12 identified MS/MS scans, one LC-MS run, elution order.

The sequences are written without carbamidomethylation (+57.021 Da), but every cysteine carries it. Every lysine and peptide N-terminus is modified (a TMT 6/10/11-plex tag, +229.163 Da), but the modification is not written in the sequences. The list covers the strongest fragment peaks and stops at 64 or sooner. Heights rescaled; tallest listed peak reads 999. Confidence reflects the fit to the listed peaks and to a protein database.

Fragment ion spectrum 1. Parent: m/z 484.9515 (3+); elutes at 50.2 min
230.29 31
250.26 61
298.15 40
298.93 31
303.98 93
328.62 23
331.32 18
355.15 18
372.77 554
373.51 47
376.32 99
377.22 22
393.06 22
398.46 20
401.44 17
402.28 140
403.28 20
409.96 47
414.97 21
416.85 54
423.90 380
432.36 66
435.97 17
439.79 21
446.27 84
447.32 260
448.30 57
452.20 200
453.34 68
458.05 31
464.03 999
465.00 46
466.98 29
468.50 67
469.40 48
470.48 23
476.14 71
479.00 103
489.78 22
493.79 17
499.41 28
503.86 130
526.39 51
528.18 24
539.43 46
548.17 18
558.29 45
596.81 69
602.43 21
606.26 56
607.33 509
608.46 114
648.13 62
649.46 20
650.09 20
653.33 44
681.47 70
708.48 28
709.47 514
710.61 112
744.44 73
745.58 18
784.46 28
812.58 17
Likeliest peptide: TAPPIHCAK (prob. 99%)
Modified residues: only the fixed ones | From protein: BIVM-ERCC5 protein (PAPYR_143, A0ABQ8UUZ5)
Peaks accounted for: 372.77 y4^2, 376.32 y1, 377.22 y1 iso1, 402.28 b2, 403.28 b2 iso1, 423.90 b6^2, 447.32 y2, 448.30 y2 iso1, 479.00 precursor-H2O^3, 499.41 b3, 503.86 b7^2, 526.39 y7^2, 607.33 y3, 608.46 y3 iso1, 709.47 b5, 710.61 b5 iso1, 744.44 y4, 745.58 y4 iso1

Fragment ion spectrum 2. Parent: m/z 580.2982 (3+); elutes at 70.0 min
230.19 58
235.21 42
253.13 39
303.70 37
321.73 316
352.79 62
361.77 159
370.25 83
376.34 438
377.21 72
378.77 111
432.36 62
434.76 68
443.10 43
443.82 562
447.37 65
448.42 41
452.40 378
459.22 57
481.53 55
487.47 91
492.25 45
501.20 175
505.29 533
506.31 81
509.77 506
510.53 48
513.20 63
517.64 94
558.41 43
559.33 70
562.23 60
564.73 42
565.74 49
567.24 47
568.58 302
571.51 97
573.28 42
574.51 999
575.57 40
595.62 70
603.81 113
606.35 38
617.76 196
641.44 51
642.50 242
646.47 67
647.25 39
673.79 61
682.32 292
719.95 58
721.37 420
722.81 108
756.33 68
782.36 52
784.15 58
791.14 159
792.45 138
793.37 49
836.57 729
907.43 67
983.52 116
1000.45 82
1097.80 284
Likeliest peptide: TQFDDFNHEK (prob. 99%)
Modified residues: only the fixed ones | From protein: EamA domain-containing protein (PAPYR_3800, A0ABQ8ULK6)
Peaks accounted for: 321.73 y3^2, 376.34 y1, 377.21 y1 iso1, 378.77 y7^3 or y4^2, 452.40 y5^2, 459.22 b2, 487.47 y2-H2O, 492.25 b6^2, 505.29 y2, 506.31 y2 iso1, 509.77 y6^2, 567.24 y7^2, 574.51 precursor-H2O^3, 606.35 b3, 617.76 b8^2, 642.50 y3, 682.32 b9^2, 721.37 b4, 836.57 b5, 983.52 b6, 1097.80 b7

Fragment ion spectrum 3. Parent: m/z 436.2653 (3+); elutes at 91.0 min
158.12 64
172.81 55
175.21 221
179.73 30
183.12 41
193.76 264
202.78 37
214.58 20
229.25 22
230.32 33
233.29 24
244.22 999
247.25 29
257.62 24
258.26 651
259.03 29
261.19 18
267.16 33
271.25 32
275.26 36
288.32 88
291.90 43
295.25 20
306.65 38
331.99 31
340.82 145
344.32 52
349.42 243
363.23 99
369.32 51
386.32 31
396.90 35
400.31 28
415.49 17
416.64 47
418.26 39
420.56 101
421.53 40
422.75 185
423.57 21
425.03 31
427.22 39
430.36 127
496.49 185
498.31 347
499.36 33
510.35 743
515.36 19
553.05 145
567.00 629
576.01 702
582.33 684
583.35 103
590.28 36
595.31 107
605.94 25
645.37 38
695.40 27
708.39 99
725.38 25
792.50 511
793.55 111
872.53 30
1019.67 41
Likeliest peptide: REPIFFLR (prob. 99%)
Modified residues: only the fixed ones | From protein: MYND-type domain-containing protein (PAPYR_4119, A0ABQ8UKJ1)
Peaks accounted for: 158.12 y1-NH3, 175.21 y1, 193.76 b1^2, 258.26 b2^2, 271.25 y2-NH3, 288.32 y2, 291.90 y4^2, 363.23 b4^2, 386.32 b1, 396.90 y6^2, 418.26 y3-NH3, 430.36 precursor-H2O^3, 498.31 b2-NH3, 499.36 b2-NH3 iso1, 510.35 b6^2, 515.36 b2, 567.00 b7^2, 582.33 y4, 583.35 y4 iso1, 595.31 b3-NH3, 695.40 y5, 708.39 b4-NH3, 725.38 b4, 792.50 y6, 793.55 y6 iso1, 872.53 b5, 1019.67 b6

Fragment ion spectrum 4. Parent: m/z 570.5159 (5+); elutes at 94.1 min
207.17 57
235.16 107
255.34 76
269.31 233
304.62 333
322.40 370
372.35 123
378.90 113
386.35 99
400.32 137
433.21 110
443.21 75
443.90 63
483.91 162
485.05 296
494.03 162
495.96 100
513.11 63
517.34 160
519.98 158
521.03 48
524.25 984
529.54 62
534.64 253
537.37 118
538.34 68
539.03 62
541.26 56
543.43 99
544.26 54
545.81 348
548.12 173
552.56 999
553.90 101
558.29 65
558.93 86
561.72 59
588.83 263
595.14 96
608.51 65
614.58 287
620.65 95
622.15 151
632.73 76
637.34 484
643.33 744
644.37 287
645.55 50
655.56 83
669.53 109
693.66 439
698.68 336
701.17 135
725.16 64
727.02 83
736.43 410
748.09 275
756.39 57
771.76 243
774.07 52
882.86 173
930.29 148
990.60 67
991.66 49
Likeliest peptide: GLHAYNTVWETKPHLPIEER (prob. 99%)
Modified residues: only the fixed ones | From protein: Narbonolide/10-deoxymethynolide synthase PikA1 (PAPYR_8948, A0ABQ8U9J5)
Peaks accounted for: 269.31 b3^2, 304.62 b4^2 or y2, 322.40 y5^2, 372.35 a2, 378.90 y6^2, 386.35 b5^2, 400.32 b2, 433.21 y3, 483.91 y10^3, 494.03 b7^2, 495.96 y8^2, 537.37 b3, 543.43 b8^2, 608.51 b4, 620.65 b12^3, 622.15 y13^3, 643.33 y5, 644.37 y5 iso1, 693.66 y15^3, 698.68 b14^3, 701.17 b10^2, 725.16 y10^2, 736.43 b15^3, 748.09 y16^3, 756.39 y6, 771.76 b5 or y17^3, 882.86 y12^2, 930.29 b12^2, 990.60 y8, 991.66 y8 iso1

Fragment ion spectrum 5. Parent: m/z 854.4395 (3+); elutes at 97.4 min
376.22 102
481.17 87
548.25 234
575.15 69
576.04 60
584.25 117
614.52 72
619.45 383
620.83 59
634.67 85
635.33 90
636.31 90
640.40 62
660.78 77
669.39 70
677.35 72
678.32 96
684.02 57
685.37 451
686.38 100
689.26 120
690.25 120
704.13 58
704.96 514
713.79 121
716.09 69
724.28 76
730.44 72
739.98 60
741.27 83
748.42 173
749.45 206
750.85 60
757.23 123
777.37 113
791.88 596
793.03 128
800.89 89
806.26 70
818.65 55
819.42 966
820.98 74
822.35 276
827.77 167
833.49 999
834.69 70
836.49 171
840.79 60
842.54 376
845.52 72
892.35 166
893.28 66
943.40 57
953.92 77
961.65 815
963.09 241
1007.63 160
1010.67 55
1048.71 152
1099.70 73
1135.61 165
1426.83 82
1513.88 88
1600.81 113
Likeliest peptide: AAELAPLDEESASSPSSAAGDK (prob. 99%)
Modified residues: only the fixed ones | From protein: E3 ubiquitin-protein ligase (PAPYR_2311, A0ABQ8UQ38)
Peaks accounted for: 376.22 y1, 548.25 y3, 614.52 b4, 619.45 y4, 669.39 b11-H2O^2, 678.32 b11^2, 685.37 b5, 686.38 b5 iso1, 690.25 y5, 704.96 b12-H2O^2, 713.79 b12^2, 748.42 b13-H2O^2, 757.23 b13^2, 777.37 y6, 791.88 b14-H2O^2, 800.89 b14^2, 833.49 y15^2, 943.40 y8-H2O, 961.65 y8, 963.09 b18-H2O^2, 1007.63 b19^2, 1010.67 b8, 1048.71 y9, 1135.61 y10, 1426.83 b12, 1513.88 b13, 1600.81 b14

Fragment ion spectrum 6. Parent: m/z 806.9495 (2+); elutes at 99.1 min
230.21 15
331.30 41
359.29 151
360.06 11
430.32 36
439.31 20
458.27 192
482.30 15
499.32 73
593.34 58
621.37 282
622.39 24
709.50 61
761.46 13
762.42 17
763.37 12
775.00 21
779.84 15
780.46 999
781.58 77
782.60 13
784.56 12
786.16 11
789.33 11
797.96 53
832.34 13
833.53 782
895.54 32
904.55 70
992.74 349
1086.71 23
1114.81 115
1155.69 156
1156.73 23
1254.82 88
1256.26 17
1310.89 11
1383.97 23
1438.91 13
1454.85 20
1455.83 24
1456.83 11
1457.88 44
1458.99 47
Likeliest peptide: EVYPDAPIPVAGR (prob. 99%)
Modified residues: only the fixed ones | From protein: BRCT domain-containing protein (PAPYR_918, A0ABQ8UT53)
Peaks accounted for: 331.30 a1, 359.29 b1, 430.32 a2, 458.27 b2, 499.32 y5, 593.34 a3, 621.37 b3, 622.39 b3 iso1, 709.50 y7, 780.46 y8, 781.58 y8 iso1, 797.96 precursor-H2O^2, 833.53 b5, 895.54 y9, 904.55 b6, 992.74 y10, 1086.71 a8, 1114.81 b8, 1155.69 y11, 1156.73 y11 iso1, 1254.82 y12, 1310.89 b10, 1438.91 b12

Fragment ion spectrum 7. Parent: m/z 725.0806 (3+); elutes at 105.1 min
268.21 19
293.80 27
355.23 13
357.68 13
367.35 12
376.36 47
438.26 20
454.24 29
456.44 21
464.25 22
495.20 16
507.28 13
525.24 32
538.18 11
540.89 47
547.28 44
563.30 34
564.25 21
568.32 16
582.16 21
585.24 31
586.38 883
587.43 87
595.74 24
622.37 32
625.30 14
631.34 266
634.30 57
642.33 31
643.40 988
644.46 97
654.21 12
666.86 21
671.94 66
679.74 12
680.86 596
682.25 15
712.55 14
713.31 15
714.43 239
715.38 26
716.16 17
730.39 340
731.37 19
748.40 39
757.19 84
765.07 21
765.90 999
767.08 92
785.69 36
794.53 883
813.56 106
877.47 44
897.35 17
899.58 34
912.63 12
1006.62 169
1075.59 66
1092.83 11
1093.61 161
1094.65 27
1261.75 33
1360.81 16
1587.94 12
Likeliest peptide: AYVANEESPAVVAGPLK (prob. 99%)
Modified residues: only the fixed ones | From protein: Narbonolide/10-deoxymethynolide synthase PikA1 (PAPYR_8948, A0ABQ8U9J5)
Peaks accounted for: 293.80 y3^2, 376.36 y1, 464.25 b2, 540.89 y9^2, 547.28 b8^2, 563.30 b3, 586.38 y3, 587.43 y3 iso1, 595.74 b9^2, 622.37 b10-H2O^2, 631.34 b10^2, 634.30 b4, 643.40 y4, 644.46 y4 iso1, 671.94 b11-H2O^2, 680.86 b11^2, 714.43 y5, 715.38 y5 iso1, 730.39 b12^2, 748.40 b5, 757.19 b13-H2O^2, 765.90 b13^2, 794.53 b14^2, 813.56 y6, 877.47 b6, 899.58 b16^2, 912.63 y7, 1006.62 b7, 1075.59 b8-H2O, 1093.61 b8, 1094.65 b8 iso1, 1261.75 b10

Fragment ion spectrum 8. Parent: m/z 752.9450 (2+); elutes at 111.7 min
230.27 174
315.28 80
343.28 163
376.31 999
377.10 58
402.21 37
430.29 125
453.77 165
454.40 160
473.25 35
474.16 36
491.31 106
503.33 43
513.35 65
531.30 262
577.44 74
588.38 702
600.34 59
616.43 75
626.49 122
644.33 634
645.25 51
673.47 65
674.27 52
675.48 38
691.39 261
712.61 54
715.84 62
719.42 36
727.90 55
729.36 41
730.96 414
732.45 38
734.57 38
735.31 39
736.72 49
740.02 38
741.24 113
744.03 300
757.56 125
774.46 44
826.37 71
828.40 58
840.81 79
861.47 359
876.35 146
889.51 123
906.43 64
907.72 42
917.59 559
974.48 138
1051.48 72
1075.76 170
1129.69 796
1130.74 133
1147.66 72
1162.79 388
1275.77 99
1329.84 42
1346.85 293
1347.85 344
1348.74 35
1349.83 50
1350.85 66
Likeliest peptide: LSTLLCPDK (prob. 99%)
Modified residues: only the fixed ones
Peaks accounted for: 315.28 a1, 343.28 b1, 376.31 y1, 430.29 b2, 473.25 y2-H2O, 491.31 y2, 503.33 a3, 513.35 b3-H2O, 531.30 b3, 588.38 y3, 616.43 a4, 626.49 b4-H2O, 644.33 b4, 645.25 b4 iso1, 744.03 precursor-H2O^2, 757.56 b5, 861.47 y5, 889.51 a6, 917.59 b6, 974.48 y6, 1075.76 y7, 1129.69 b8, 1130.74 b8 iso1, 1162.79 y8

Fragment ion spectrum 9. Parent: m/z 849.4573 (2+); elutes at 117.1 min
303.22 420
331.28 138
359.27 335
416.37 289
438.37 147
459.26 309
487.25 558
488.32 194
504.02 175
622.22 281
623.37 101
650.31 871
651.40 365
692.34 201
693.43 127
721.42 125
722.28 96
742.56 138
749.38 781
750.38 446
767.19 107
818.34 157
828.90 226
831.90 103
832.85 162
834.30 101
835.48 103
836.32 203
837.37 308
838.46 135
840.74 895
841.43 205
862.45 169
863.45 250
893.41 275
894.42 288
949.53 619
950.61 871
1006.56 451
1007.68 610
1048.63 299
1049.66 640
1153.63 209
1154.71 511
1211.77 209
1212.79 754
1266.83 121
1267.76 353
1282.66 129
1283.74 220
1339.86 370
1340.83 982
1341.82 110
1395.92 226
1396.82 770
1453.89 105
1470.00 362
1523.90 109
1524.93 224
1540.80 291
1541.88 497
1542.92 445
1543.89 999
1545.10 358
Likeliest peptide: EGAYVSGLFLEGAR (prob. 99%)
Modified residues: only the fixed ones | From protein: Dynein heavy chain 17 (PAPYR_7802, A0ABQ8UEL3)
Peaks accounted for: 303.22 y3, 331.28 a1, 359.27 b1, 416.37 b2, 459.26 a3, 487.25 b3, 488.32 b3 iso1, 650.31 b4, 651.40 b4 iso1, 692.34 y6, 721.42 a5, 749.38 b5, 750.38 b5 iso1, 818.34 b6-H2O, 836.32 b6, 840.74 precursor-H2O^2, 841.43 precursor-NH3^2, 862.45 y8, 893.41 b7, 949.53 y9, 1006.56 b8, 1048.63 y10, 1153.63 b9, 1211.77 y11, 1266.83 b10, 1282.66 y12, 1339.86 y13, 1523.90 b13

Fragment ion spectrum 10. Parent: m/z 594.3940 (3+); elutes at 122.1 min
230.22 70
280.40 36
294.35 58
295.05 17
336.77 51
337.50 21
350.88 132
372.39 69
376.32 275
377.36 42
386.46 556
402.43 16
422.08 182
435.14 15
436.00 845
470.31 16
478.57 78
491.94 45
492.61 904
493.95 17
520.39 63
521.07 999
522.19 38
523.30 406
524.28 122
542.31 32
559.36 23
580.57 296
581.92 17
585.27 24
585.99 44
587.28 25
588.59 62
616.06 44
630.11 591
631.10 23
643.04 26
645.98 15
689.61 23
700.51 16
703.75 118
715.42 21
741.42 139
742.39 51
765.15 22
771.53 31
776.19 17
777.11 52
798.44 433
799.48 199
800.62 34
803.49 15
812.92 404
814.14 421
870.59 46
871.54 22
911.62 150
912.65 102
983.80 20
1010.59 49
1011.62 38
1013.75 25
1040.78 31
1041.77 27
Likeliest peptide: KIAVLGFAFK (prob. 99%)
Modified residues: only the fixed ones | From protein: UDP-glucose 6-dehydrogenase (PAPYR_8989, A0ABQ8U9G9)
Peaks accounted for: 294.35 b1^2, 350.88 b2^2, 376.32 y1, 377.36 y1 iso1, 386.46 b3^2, 436.00 b4^2, 492.61 b5^2, 521.07 b6^2, 523.30 y2, 524.28 y2 iso1, 559.36 a1, 587.28 b1, 630.11 b8^2, 700.51 b2, 703.75 b9^2, 741.42 y4, 742.39 y4 iso1, 771.53 b3, 798.44 y5, 799.48 y5 iso1, 870.59 b4, 871.54 b4 iso1, 911.62 y6, 912.65 y6 iso1, 1010.59 y7, 1011.62 y7 iso1, 1040.78 b6

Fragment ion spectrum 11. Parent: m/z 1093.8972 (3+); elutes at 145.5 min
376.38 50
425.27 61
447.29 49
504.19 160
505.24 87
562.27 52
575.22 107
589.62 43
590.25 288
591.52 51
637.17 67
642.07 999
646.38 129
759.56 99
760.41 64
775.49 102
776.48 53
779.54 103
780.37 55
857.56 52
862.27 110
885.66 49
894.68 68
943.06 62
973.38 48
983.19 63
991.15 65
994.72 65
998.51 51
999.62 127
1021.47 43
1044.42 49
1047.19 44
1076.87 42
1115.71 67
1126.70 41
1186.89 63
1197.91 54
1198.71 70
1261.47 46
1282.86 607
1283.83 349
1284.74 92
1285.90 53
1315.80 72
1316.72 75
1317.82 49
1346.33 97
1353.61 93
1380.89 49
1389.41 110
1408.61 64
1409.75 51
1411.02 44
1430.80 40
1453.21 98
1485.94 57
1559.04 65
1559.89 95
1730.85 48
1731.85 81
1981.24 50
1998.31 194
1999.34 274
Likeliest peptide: FGGVPGLEEAENEGDGPLPPDDVLAAGAK (prob. 99%)
Modified residues: only the fixed ones | From protein: Uncharacterized protein (PAPYR_8494, A0ABQ8UAJ0)
Peaks accounted for: 376.38 y1, 447.29 y2, 504.19 y3, 575.22 y4, 590.25 b4, 642.07 y11^2, 646.38 y5, 759.56 y6, 760.41 y6 iso1, 775.49 y14^2, 857.56 b7, 885.66 b16-H2O^2, 894.68 b16^2, 943.06 b17^2, 983.19 y18^2, 999.62 b18^2, 1115.71 b9, 1282.86 y11, 1283.83 y11 iso1, 1315.80 b11, 1353.61 b25^2, 1730.85 b15

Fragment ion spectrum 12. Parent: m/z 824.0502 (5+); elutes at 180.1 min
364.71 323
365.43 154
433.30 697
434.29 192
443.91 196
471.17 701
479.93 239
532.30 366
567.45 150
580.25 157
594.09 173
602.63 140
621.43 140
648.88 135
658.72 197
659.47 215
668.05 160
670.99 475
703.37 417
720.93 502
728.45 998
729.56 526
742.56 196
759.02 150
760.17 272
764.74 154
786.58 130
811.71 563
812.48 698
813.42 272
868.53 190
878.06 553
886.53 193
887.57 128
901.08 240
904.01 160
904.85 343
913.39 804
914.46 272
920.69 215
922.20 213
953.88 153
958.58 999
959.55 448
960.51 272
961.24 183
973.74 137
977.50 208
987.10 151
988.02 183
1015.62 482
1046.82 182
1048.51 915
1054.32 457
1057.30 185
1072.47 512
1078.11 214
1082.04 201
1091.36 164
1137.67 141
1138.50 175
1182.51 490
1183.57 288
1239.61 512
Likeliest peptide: IQPSSSEPWVDYSITATSLAIPDAVALTSGTPVVGK (prob. 90%)
Modified residues: only the fixed ones | From protein: Tenascin (PAPYR_951, A0ABQ8UT77)
Peaks accounted for: 364.71 y5^2, 433.30 y2, 434.29 y2 iso1, 443.91 y7^2, 471.17 b2, 532.30 y3, 728.45 y5, 729.56 y5 iso1, 868.53 y7-H2O, 886.53 y7, 887.57 y7 iso1, 958.58 b7, 959.55 b7 iso1, 1137.67 b19-H2O^2, 1182.51 b20^2

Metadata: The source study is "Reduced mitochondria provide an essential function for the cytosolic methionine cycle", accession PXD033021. The sample material stems from Paratrimastix pyriformis. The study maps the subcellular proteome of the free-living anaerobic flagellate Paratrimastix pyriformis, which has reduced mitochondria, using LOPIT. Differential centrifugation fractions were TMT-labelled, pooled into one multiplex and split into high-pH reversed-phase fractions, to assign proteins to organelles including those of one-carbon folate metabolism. Sample details: material: cells; tmt channels: differential centrifugation subcellular fractions (LOPIT). The protease used was trypsin. Recorded with CID fragmentation (instrument: Orbitrap Fusion). Fragment tolerance: 0.5 m/z.